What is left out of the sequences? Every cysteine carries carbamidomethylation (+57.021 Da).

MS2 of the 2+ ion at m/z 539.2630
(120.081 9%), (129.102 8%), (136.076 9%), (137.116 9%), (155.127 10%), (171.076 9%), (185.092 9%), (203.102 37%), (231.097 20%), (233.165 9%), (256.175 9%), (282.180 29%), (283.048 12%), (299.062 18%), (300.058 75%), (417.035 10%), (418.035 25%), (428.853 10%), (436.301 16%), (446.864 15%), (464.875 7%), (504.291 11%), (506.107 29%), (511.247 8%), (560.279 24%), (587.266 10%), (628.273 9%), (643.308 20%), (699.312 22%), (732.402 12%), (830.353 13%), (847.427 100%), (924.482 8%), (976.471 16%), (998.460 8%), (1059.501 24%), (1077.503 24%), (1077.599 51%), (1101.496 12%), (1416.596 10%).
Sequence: TEDDLTFTK[+8.0142], probability 99%
PTMs: a heavy SILAC label on K9
Precursor mass error: -0.3 ppm
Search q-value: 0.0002
Organism: Homo sapiens
Order not shown by the fragments: D4-L5, T6-F7
Peak labels: 847.427 -> y7, 203.102 -> a2, 231.097 -> b2, 976.471 -> y8, 732.402 -> y6, 504.291 -> y4, 155.127 -> y1, 256.175 -> y2, 137.116 -> y1-H2O, 120.081 -> imm F

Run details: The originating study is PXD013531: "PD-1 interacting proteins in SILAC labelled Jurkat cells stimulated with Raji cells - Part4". Sample source (organism): Homo sapiens. Experimental condition: strain: Jurkat T cells with heavy-labelled Raji B cells; material: PD-1-OST affinity-purified complexes from cell lysate; extract: Strep-Tactin affinity purification. Digestion protease: trypsin. The instrument used was Orbitrap Fusion Lumos. Fragments with a clear isotope pattern were recalculated as singly charged ions.